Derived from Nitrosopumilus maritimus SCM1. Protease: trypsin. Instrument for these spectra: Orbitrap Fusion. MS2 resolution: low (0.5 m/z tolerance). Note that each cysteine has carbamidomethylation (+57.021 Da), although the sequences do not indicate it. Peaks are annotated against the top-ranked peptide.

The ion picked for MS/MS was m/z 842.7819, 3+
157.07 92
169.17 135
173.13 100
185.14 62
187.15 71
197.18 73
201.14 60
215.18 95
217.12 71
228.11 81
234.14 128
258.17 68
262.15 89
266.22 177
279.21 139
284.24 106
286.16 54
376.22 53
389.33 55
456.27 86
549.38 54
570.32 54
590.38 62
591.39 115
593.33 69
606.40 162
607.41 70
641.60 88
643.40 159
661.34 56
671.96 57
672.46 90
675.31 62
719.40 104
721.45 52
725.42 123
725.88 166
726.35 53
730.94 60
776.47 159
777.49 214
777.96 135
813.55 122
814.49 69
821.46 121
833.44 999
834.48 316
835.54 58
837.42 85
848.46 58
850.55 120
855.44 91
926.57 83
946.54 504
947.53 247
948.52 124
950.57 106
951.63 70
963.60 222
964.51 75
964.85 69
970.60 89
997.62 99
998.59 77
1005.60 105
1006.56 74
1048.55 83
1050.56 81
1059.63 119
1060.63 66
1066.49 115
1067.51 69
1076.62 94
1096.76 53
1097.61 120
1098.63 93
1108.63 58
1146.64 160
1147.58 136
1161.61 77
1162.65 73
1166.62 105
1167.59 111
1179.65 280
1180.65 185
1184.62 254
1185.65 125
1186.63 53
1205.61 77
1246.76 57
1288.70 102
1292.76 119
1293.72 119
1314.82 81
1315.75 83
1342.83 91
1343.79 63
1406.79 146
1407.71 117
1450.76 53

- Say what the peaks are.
  389.33: y3, 549.38: b9^2+, 591.39: y5, 641.60: b11^2+, 671.96: y13^2+, 675.31: b6-H2O, 719.40: y6, 725.42: b13-H2O^2+, 776.47: y7, 821.46: b7, 833.44: y8, 834.48: y8 13C, 946.54: y9, 947.53: y9 13C, 950.57: b8, 951.63: b8 13C, 1059.63: y10, 1097.61: b9, 1098.63: b9 13C, 1146.64: y11, 1147.58: y11 13C, 1166.62: b10-H2O, 1167.59: b10-NH3 or b22-H2O^2+, 1184.62: b10, 1185.65: b10 13C, 1342.83: y13, 1343.79: y13 13C, 1450.76: b13-NH3

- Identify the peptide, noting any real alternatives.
  LLHESLQEFSPVSIIGGQSDTLR (99%)

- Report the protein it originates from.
  SNF2-related protein (Nmar_0726, A9A4D3), residues 433 to 455.

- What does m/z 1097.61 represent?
  The signal at m/z 1097.61 is annotated b9: the first 9 residues (LLHESLQEF), charge 1+.

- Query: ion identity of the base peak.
  mz=833.44; ion=y8; description=the last 8 residues (GGQSDTLR), charge 1+